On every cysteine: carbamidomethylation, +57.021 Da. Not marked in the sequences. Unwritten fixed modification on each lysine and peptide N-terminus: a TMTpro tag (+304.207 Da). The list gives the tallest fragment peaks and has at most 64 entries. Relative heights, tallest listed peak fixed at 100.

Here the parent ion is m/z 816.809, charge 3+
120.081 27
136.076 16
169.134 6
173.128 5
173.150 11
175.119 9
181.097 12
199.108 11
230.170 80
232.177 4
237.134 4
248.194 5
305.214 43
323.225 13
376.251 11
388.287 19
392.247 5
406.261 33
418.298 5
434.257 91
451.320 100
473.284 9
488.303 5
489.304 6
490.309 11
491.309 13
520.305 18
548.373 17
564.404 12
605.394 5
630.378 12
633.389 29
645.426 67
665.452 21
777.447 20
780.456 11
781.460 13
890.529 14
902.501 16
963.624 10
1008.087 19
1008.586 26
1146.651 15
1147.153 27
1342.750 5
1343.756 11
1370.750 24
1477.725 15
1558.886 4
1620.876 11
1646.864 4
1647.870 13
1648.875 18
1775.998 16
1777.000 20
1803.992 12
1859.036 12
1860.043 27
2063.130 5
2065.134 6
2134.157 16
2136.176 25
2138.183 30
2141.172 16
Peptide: EPVFIPRPGITYEPPK
ID confidence: good
Monoisotopic mass: 2447.4074 Da
Intensity explained: 46%
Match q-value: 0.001
From protein: Myosin-binding protein C, cardiac-type (Mybpc3, O70468)
Position in protein: 1152-1167
Protein's organism: Mus musculus
Observed mass: 2447.405 Da
Order taken from the database: P2-V3, P6-E13
Fragment ions: imm. F = 120.081 | imm. Y = 136.076 | cleaved tag = 305.214 | a1 = 406.261 | b1 = 434.257 | y1 = 451.320 | y2 = 548.373 | b3 = 630.378 | y3 = 645.426 | b4 = 777.447 | b5 = 890.529 | b13++ = 902.501 | y15++ = 1008.087 | y15++ isotope = 1008.586 | y11 = 1558.886 | a13 = 1775.998 | a13 isotope = 1777.000 | b13 = 1803.992

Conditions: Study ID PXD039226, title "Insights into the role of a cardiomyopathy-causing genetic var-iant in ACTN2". The sample was sourced from Mus musculus. Conditions of this sample: strain: C57BL/6J; material: embryonic heart ventricle; time: embryonic day 15.5; multiplexed genotypes: wild type and homozygous Actn2 p.Met228Thr (6 each). Proteolysis: trypsin. Instrument for these spectra: Q Exactive HF.